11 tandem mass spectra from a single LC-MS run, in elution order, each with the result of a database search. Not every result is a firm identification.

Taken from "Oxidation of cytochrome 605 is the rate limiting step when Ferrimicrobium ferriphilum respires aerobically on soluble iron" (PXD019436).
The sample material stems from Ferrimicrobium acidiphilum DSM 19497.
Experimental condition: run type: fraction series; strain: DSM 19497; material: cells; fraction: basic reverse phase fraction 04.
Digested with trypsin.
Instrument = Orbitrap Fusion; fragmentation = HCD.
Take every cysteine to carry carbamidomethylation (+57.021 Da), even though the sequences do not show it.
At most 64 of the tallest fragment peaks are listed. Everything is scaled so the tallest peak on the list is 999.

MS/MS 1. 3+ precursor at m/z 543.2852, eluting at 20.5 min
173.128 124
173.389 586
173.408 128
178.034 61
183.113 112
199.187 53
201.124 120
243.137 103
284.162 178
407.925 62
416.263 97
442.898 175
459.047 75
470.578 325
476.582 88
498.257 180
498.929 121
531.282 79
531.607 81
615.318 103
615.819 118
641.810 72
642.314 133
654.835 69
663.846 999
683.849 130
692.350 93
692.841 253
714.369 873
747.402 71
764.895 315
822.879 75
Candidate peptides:
1. VTTPTREPSQDLQR	strong
Fragment assignments: 416.263: y3, 615.318: y10^2+, 663.846: y11^2+, 442.898: y11^3+, 714.369: y12^2+, 476.582: y12^3+, 764.895: y13^2+, 201.124: b2, 183.113: b2-H2O, 284.162: b3-H2O, 654.835: b12-NH3^2+, 173.128: a2, 615.819: y10^2+ M+1

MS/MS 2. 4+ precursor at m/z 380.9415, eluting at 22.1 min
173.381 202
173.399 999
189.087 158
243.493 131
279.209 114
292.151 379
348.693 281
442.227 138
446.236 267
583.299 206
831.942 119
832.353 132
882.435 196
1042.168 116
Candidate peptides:
1. SEVHSVADLHDGVR	strong
Fragment assignments: 446.236: y4, 583.299: y5, 292.151: y5^2+, 348.693: y6^2+, 189.087: a2

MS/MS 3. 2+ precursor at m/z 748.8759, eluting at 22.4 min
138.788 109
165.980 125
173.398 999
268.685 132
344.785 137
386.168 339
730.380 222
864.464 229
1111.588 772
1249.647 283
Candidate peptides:
1. VGNDPGARPQSGLSAA	weak
Fragment assignments: 730.380: y8, 1111.588: y12, 386.168: b4, 1249.647: b13

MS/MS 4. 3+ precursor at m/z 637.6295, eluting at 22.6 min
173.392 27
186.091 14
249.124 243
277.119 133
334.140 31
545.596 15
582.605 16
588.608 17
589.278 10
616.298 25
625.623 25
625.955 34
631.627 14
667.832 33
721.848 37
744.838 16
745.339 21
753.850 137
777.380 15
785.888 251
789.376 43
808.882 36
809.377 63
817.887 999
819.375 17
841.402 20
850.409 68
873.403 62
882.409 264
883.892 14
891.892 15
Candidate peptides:
1. FEGAGDEEMRRPLM[Oxidation]EK	moderate
2. FEGAGDEEM[Oxidation]RRPLMEK	very weak
The fragments leave the site open.
Fragment assignments for the leading candidate: 667.832: y10^2+, 753.850: y12^2+, 789.376: y13^2+, 817.887: y14^2+, 545.596: y14^3+, 882.409: y15^2+, 588.608: y15^3+, 277.119: b2, 334.140: b3, 616.298: y5-NH3, 745.339: y12-NH3^2+, 785.888: y14-CH4SO^2+, 808.882: y14-H2O^2+, 850.409: y15-CH4SO^2+, 873.403: y15-H2O^2+, 249.124: a2, 631.627: precursor-H2O^3+, 809.377: y14-H2O^2+ M+1

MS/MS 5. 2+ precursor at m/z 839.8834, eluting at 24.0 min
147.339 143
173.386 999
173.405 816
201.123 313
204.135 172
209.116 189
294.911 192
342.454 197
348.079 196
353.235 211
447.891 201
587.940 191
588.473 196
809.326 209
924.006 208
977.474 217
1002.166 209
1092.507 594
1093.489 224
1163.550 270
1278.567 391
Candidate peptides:
1. EVTADAN[Deamidated]GNGM[Oxidation]VDAIGK	strong
Fragment assignments: 204.135: y2, 977.474: y10, 1092.507: y11, 1163.550: y12, 1278.567: y13, 201.123: a2

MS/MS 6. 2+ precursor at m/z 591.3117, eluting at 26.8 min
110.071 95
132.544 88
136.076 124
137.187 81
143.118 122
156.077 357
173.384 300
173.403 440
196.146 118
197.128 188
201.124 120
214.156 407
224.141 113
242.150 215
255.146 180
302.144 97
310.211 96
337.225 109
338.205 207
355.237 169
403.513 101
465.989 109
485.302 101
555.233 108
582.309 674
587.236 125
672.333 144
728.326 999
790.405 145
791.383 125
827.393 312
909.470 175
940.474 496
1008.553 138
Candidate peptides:
1. QILVGSEAEVH	very strong
Fragment assignments: 156.077: y1, 255.146: y2, 728.326: y7, 827.393: y8, 940.474: y9, 242.150: b2, 355.237: b3, 224.141: b2-H2O, 337.225: b3-H2O, 338.205: b3-NH3, 909.470: b9-H2O, 1008.553: b10-H2O, 214.156: a2, 582.309: precursor-H2O^2+, 110.071: immonium H

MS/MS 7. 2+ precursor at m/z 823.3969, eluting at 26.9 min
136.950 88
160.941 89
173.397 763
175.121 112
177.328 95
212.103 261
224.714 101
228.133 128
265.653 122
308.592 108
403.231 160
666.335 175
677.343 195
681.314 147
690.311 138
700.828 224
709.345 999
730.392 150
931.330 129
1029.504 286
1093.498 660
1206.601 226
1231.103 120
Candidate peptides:
1. IDPNLSQ[Deamidated]M[Oxidation]QAQIDR	moderate
2. IDPNLSQM[Oxidation]QAQ[Deamidated]IDR	very weak
3. IDPNLSQM[Oxidation]Q[Deamidated]AQIDR	very weak
The fragments leave the site open.
Fragment assignments for the leading candidate: 175.121: y1, 403.231: y3, 730.392: y6, 1093.498: y9, 1206.601: y10, 709.345: y12^2+, 1029.504: y9-CH4SO, 677.343: y12-CH4SO^2+, 700.828: y12-NH3^2+, 212.103: int PN

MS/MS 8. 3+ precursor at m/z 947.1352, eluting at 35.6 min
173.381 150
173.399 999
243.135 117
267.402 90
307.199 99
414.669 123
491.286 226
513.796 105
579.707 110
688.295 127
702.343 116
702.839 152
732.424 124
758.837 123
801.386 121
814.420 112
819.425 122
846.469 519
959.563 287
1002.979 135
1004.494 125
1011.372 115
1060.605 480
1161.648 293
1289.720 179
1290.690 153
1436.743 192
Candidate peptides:
1. IEAYNNLNATNNAM[Oxidation]QTTINQLSSGLK	strong
Fragment assignments: 491.286: y5, 732.424: y7, 846.469: y8, 959.563: y9, 1060.605: y10, 1161.648: y11, 1289.720: y12, 1436.743: y13, 243.135: b2, 1002.979: y19-NH3^2+, 688.295: b6-NH3, 801.386: b7-NH3

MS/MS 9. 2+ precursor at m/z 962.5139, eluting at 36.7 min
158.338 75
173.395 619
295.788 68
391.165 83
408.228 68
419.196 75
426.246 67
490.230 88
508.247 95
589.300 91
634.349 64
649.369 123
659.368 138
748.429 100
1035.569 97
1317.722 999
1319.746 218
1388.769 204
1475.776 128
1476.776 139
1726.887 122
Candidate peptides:
1. VVSYSAPNASTVVFQLNK	strong
Fragment assignments: 649.369: y5, 748.429: y6, 1035.569: y9, 1317.722: y12, 659.368: y12^2+, 1388.769: y13, 1475.776: y14, 589.300: b6-H2O, 419.196: int YSAP, 1476.776: y14 M+1

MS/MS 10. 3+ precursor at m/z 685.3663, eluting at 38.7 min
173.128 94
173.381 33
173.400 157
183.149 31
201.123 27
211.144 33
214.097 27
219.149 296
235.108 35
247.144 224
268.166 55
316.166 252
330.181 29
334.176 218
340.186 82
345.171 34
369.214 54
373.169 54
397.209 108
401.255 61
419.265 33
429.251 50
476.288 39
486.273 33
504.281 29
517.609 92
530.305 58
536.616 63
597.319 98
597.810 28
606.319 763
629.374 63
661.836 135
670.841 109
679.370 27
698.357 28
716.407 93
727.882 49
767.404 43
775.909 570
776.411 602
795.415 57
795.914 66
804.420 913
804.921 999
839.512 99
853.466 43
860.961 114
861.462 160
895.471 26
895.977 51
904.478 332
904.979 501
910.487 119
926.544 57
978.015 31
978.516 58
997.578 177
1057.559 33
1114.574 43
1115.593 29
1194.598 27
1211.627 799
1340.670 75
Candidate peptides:
1. VFSIGPLEPGFGHSVGNALR	very strong
Fragment assignments: 530.305: y5, 629.374: y6, 716.407: y7, 853.466: y8, 910.487: y9, 1057.559: y10, 1114.574: y11, 1211.627: y12, 606.319: y12^2+, 1340.670: y13, 670.841: y13^2+, 775.909: y15^2+, 804.420: y16^2+, 860.961: y17^2+, 904.478: y18^2+, 978.015: y19^2+, 247.144: b2, 334.176: b3, 504.281: b5, 1194.598: y12-NH3, 597.319: y12-H2O^2+, 597.810: y12-NH3^2+, 661.836: y13-H2O^2+, 795.415: y16-H2O^2+, 895.471: y18-H2O^2+, 316.166: b3-H2O, 429.251: b4-H2O, 486.273: b5-H2O, 219.149: a2, 476.288: a5, 173.128: int SI-CO, 183.149: int PL-CO, 201.123: int SI, 211.144: int PL, 235.108: int FS, 268.166: int IGP, 340.186: int PLE, 397.209: int GPLE, 776.411: y15^2+ M+1, 795.914: y16-H2O^2+ M+1, 804.921: y16^2+ M+1, 861.462: y17^2+ M+1, 895.977: y18-H2O^2+ M+1, 904.979: y18^2+ M+1, 978.516: y19^2+ M+1

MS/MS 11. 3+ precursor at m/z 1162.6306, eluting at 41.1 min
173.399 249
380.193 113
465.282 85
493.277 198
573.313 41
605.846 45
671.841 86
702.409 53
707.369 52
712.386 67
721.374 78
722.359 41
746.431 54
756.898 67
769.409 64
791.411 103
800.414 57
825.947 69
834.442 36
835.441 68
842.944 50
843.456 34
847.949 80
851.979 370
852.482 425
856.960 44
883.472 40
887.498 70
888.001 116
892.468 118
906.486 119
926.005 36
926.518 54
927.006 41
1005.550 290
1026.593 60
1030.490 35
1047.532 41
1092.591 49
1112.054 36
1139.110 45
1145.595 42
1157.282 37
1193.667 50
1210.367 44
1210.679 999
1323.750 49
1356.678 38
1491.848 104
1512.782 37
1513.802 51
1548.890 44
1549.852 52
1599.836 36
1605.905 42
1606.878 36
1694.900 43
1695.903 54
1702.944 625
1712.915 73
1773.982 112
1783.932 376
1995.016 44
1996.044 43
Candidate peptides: unidentified